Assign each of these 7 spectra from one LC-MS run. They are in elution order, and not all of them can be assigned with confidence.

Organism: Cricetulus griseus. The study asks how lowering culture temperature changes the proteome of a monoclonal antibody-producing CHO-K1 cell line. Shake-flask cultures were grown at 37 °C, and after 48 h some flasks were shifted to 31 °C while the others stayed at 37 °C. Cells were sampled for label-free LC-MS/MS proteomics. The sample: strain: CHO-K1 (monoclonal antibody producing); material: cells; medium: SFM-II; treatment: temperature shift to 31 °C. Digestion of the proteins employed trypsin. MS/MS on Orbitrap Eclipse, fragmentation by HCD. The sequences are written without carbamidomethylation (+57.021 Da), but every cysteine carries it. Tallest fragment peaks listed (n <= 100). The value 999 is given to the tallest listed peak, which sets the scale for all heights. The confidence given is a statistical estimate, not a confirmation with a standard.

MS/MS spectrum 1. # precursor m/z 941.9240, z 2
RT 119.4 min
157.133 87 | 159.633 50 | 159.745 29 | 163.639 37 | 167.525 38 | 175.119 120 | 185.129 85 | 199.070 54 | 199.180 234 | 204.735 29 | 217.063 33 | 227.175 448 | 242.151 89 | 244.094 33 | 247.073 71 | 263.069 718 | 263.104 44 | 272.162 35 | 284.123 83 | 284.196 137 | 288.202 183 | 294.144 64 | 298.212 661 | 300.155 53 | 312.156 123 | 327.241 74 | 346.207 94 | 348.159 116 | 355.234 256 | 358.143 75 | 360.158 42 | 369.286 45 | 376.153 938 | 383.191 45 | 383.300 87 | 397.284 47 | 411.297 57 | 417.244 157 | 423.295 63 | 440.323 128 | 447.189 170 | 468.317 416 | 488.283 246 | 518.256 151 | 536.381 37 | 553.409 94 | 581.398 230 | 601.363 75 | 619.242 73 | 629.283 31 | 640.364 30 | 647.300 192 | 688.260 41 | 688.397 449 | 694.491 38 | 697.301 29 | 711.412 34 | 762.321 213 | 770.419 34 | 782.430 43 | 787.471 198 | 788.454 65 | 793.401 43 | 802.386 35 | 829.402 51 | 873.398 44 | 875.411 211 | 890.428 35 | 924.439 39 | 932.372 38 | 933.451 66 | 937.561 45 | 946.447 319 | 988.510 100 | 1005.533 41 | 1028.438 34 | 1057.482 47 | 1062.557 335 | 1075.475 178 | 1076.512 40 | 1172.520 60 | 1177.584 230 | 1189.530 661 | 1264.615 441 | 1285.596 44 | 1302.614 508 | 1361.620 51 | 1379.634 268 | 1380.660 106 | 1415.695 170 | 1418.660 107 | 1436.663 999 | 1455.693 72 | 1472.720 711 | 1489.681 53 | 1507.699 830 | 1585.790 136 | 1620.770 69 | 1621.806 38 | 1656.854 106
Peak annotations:
internal LA-CO 157.133
y1+ 175.119
internal LA 185.129
b2-CH4SO+ 199.070
internal LAG 242.151
internal AGD 244.094
b2+ 263.069
internal SLA 272.162
y2+ 288.202
internal DLA 300.155
b3-CH4SO+ 312.156
a3+ 348.159
b3-H2O+ 358.143
b3+ 376.153
b4-CH4SO+ 383.191
y3+ 417.244
b4+ 447.189
y4+ 488.283
internal W[+31.9898]VSL 518.256
y5+ 601.363
b6+ 619.242
b7-H2O+ 688.260
y6+ 688.397
y7+ 787.471
y15-NH3++ 802.386
y8-NH3+ 988.510
y8+ 1005.533
y9+ 1062.557
y10+ 1177.584
y11+ 1264.615
y12-H2O+ 1361.620
y12+ 1379.634
y13-H2O+ 1418.660
y13+ 1436.663
y14-H2O+ 1489.681
y14+ 1507.699
y15+ 1620.770
Suggested sequence: M[+15.9949]DLAGDSDGW[+31.9898]VSLAELR
Confidence in the match: fairly confident, 90%
Not ruled out: none close
Modified residues: oxidation on M1 and dioxidation on W10
Error: -4.3 ppm
Order not fixed by the main ion series: M1-D2

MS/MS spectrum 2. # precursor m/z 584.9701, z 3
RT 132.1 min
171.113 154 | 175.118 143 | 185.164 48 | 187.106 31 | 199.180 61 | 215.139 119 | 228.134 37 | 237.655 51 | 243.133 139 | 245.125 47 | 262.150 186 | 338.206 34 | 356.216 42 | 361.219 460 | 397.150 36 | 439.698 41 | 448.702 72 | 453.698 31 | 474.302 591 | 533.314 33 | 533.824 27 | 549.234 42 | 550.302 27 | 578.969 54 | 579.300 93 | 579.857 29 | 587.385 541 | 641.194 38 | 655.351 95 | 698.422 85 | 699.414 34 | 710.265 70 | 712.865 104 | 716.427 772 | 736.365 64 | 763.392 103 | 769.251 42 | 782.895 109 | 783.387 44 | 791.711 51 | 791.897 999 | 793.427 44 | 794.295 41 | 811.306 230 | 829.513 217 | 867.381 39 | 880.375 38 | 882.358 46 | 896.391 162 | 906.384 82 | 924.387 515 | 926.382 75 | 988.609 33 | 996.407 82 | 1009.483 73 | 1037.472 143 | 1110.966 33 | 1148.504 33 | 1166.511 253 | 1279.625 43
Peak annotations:
b2+ 171.113
y1+ 175.118
internal VS 187.106
internal TL 215.139
b3+ 228.134
y4++ 237.655
internal IE 243.133
y2-NH3+ 245.125
y2+ 262.150
internal LIE-H2O 338.206
internal LIE 356.216
y3+ 361.219
y4+ 474.302
parent-H2O+++ 578.969
parent-NH3+++ 579.300
y5+ 587.385
y11++ 655.351
y6-H2O+ 698.422
b7+ 710.265
y12++ 712.865
y6+ 716.427
y13++ 763.392
y14-H2O++ 782.895
y14-NH3++ 783.387
y14++ 791.897
b8+ 811.306
y7+ 829.513
a9+ 896.391
b9-H2O+ 906.384
b9+ 924.387
a10+ 1009.483
b10+ 1037.472
b11-H2O+ 1148.504
b11+ 1166.511
Suggested sequence: GLGTDEDTLIEILVSR with a sodium ion in place of a proton (+21.982 Da); the site is not settled
Confidence in the match: fairly confident, 90%
Not ruled out: none close

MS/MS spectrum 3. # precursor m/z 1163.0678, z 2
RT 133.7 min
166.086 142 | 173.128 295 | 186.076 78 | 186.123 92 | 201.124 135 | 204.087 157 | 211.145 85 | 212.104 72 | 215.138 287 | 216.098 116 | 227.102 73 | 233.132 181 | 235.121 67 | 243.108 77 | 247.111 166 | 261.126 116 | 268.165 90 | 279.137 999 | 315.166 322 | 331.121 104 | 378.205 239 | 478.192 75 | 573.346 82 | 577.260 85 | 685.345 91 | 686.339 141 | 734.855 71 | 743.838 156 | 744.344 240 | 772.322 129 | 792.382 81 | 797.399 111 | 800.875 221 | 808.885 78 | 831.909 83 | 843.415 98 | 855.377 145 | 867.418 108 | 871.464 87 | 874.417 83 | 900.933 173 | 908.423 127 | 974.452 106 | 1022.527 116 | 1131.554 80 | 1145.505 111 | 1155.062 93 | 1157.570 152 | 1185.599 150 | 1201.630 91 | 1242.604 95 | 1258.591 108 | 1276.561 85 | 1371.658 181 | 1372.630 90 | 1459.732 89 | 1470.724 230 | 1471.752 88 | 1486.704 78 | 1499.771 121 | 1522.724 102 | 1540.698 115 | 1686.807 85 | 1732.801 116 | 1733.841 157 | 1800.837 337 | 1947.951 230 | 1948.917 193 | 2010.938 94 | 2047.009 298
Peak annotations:
a2+ 173.128
b2+ 201.124
internal PL 211.145
internal NP 212.104
y2-CH4SO+ 215.138
internal TN 216.098
internal VM[+15.9949] 247.111
y2-H2O+ 261.126
internal PLG 268.165
y2+ 279.137
b3+ 315.166
internal TND 331.121
y3+ 378.205
internal TNDF 478.192
b13++ 686.339
b16++ 843.415
y7+ 855.377
b17++ 900.933
b18++ 974.452
b10+ 1022.527
b11+ 1185.599
b12+ 1242.604
b13+ 1371.658
b14+ 1470.724
y14+ 1686.807
b17+ 1800.837
b18+ 1947.951
y18+ 2010.938
b19+ 2047.009
Suggested sequence: SINPLGGFVHYGEVTNDFVM[+15.9949]L
Confidence in the match: confident, 99%
Not ruled out: none close
Modified residues: oxidation on M20
Error: +2.7 ppm
Source protein: Large ribosomal subunit protein uL3 (Rpl3, A0A8C2MUL9)
Protein positions: 314-334
Order not fixed by the main ion series: S1-I2, P4-G7, F8-H10, T15-N16, M20-L21

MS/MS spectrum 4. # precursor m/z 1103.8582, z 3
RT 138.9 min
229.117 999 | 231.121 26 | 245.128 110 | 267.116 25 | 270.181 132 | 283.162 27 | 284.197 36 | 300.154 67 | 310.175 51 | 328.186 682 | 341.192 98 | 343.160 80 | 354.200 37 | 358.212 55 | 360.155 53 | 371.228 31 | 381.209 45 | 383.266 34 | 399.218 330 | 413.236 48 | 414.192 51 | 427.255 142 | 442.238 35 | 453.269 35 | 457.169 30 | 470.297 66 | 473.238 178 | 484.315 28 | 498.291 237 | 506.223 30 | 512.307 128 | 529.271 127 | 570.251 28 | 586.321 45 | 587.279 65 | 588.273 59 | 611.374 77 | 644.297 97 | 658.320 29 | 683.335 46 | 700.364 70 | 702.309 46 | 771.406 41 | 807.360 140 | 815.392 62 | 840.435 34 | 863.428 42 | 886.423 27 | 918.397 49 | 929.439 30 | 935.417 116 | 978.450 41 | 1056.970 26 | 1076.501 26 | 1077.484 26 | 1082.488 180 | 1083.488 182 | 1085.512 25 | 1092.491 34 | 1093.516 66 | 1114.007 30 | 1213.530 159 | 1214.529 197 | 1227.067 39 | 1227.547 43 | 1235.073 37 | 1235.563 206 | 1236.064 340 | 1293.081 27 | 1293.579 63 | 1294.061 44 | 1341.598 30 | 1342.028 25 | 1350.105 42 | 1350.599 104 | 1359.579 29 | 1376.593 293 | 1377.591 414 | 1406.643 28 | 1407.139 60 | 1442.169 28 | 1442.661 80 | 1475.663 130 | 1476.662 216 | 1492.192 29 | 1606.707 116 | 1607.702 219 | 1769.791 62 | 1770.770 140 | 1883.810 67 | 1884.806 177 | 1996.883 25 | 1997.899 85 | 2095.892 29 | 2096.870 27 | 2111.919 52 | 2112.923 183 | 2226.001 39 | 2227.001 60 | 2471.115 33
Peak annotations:
b2+ 229.117
internal PF 245.128
internal VVA 270.181
internal VAI 284.197
b3-H2O+ 310.175
b3+ 328.186
y3+ 341.192
internal IND 343.160
internal PFI 358.212
internal DPF 360.155
internal VVAI 383.266
b4+ 427.255
y4+ 442.238
a5+ 470.297
internal DPFI 473.238
b5+ 498.291
y5+ 529.271
internal PFIDL 586.321
b6+ 611.374
y6+ 644.297
y7+ 807.360
b8+ 840.435
y8-NH3+ 918.397
y8+ 935.417
y17++ 1056.970
y9+ 1082.488
y9+ iso1 1083.488
y10+ 1213.530
y10+ iso1 1214.529
y20-NH3++ 1227.067
y20++ 1235.563
y20++ iso1 1236.064
y21++ 1293.081
y21++ iso1 1293.579
y22-NH3++ 1341.598
y22++ 1350.105
y22++ iso1 1350.599
y11-NH3+ 1359.579
y11+ 1376.593
y11+ iso1 1377.591
y23++ 1406.643
y23++ iso1 1407.139
y24++ 1442.169
y24++ iso1 1442.661
y12+ 1475.663
y12+ iso1 1476.662
y13+ 1606.707
y13+ iso1 1607.702
y14+ 1769.791
y15+ 1884.806
y16+ 1997.899
y17-NH3+ 2095.892
y17+ 2112.923
y18+ 2226.001
y18+ iso1 2227.001
Suggested sequence: VEVVAINDPFIDLN[+0.9840]YMVYMFQYDSTHGK
Confidence in the match: leaning, 80%
Not ruled out: none of these, doubtful, 20%

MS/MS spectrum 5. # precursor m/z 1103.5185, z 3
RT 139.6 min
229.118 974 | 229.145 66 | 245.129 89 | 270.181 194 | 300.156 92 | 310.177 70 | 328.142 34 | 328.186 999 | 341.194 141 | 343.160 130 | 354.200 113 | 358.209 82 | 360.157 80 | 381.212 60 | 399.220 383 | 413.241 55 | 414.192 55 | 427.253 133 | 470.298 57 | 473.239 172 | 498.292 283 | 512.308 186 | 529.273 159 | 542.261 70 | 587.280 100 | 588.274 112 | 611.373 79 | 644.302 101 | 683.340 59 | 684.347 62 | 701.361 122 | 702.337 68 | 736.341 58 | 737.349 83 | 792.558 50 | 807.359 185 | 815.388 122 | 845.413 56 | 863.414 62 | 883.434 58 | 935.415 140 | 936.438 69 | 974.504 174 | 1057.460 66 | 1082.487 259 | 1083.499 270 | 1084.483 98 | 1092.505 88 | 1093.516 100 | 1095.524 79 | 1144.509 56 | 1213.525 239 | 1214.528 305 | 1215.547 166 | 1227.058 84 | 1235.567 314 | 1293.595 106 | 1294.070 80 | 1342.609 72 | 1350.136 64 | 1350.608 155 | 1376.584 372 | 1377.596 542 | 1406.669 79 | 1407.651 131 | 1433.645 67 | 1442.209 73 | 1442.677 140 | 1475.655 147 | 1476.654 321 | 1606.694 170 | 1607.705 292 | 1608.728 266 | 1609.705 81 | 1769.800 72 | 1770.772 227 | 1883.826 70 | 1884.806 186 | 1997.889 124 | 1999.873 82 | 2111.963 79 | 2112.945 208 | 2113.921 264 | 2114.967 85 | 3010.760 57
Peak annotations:
b2+ 229.118
internal VVA 270.181
b3-H2O+ 310.177
b3+ 328.186
y3+ 341.194
internal IND 343.160
internal PFI 358.209
internal DPF 360.157
internal EVVA 399.220
b4+ 427.253
a5+ 470.298
internal DPFI 473.239
b5+ 498.292
y5+ 529.273
b6+ 611.373
y6+ 644.302
y7+ 807.359
y8+ 935.415
y9+ 1082.487
y9+ iso1 1083.499
y10+ 1213.525
y10+ iso1 1214.528
y11+ 1376.584
y11+ iso1 1377.596
y12+ 1475.655
y13+ 1606.694
y13+ iso1 1607.705
y15+ 1883.826
Suggested sequence: VEVVAINDPFIDLNYMVYMFQYDSTHGK
Confidence in the match: fairly confident, 90%
Not ruled out: none close
Modified residues: none
Error: -7.0 ppm
Order not fixed by the main ion series: V1-E2, N7-L13, N14-Y15, S24-T25, H26-K28

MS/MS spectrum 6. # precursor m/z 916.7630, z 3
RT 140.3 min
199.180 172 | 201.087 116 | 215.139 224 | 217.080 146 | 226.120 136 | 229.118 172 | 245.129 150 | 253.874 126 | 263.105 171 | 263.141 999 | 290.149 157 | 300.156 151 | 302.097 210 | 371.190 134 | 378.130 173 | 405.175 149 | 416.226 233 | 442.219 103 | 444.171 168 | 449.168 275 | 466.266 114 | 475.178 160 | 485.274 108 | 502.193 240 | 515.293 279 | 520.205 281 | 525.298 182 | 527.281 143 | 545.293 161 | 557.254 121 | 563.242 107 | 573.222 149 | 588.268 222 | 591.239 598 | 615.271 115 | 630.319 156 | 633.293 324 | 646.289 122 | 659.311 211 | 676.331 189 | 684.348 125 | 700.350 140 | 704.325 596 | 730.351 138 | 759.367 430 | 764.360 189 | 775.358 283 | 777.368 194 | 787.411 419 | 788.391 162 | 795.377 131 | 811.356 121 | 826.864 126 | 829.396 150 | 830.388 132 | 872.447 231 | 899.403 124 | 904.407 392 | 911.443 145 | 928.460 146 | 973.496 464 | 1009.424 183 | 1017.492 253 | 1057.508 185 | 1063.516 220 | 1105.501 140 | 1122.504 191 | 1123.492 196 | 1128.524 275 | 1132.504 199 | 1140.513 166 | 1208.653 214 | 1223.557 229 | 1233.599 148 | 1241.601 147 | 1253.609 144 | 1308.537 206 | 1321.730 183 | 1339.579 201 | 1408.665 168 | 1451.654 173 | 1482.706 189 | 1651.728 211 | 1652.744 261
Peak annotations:
y2-H2O+ 245.129
y2+ 263.141
b3+ 290.149
internal DAI 300.156
internal DDA 302.097
internal DAIA 371.190
internal FDD 378.130
b4+ 405.175
internal AFDD 449.168
b5-H2O+ 502.193
b5+ 520.205
a6+ 563.242
b6-H2O+ 573.222
b6+ 591.239
a7+ 676.331
b7+ 704.325
b8+ 775.358
b9+ 904.407
b10+ 1017.492
y9+ 1057.508
b11+ 1132.504
Suggested sequence: AAFDDAIAELDTLSEESYKDSTLIM
Confidence in the match: fairly confident, 90%
Not ruled out: none close
Modified residues: none
Error: -2.3 ppm
Source protein: 14-3-3 protein epsilon (LOC100753603, A0A8C2LRM9)
Protein positions: 197-221
Order not fixed by the main ion series: A1-F3, T12-E16, S17-L23, I24-M25

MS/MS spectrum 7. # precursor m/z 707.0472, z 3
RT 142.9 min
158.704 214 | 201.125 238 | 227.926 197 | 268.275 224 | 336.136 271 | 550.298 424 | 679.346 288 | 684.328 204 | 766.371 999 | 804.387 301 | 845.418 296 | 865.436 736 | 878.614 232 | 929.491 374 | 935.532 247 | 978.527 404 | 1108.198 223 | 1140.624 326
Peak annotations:
b3+ 336.136
y4+ 550.298
y5+ 679.346
y6+ 766.371
b8+ 845.418
y7+ 865.436
y8+ 978.527
b11+ 1140.624
Suggested sequence: FGMLPLGEPVVLVSEFLDR with an M+1 precursor
Confidence in the match: fairly confident, 90%
Not ruled out: none close
Modified residues: none
Source protein: Nuclear-interacting partner of ALK (Zc3hc1, G3GZ63)
Protein positions: 167-185
Order not fixed by the main ion series: F1-M3, L4-E8, P9-V11, F16-R19